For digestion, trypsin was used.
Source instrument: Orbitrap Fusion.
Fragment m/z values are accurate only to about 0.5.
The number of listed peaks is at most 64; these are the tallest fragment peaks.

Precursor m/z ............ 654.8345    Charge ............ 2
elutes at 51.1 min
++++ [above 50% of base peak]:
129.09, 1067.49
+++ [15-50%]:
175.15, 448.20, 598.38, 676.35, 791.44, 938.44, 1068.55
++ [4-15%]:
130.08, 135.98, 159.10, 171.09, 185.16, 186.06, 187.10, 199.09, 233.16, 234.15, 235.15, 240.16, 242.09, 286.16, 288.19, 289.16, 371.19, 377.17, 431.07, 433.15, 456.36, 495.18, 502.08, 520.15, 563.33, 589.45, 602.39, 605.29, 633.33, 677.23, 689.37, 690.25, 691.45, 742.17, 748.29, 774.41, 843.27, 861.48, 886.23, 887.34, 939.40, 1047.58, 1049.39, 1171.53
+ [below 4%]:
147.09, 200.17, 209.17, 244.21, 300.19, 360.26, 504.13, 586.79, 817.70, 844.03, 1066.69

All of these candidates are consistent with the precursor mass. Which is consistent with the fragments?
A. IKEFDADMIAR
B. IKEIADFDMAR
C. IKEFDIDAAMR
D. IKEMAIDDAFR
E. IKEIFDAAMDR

IKEFDIDAAMR, option C. b and y ions matched in the spectrum: 10 for A, 8 for B, 15 for C, 7 for D and 8 for E.

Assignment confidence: high
Peak identities: y9 1067.49; y8 938.44; y6 676.35; y4 448.20; y7 791.44; y1 175.15; y10++ 598.38; y9 iso1 1068.55; b3 371.19; y5 563.33; b2 242.09; y9-H2O 1049.39; y2-H2O 288.19; y8 iso1 939.40; b5 633.33; y6 iso1 677.23; y7-NH3 774.41; y3 377.17; a5 605.29; b7 861.48; y3-NH3 360.26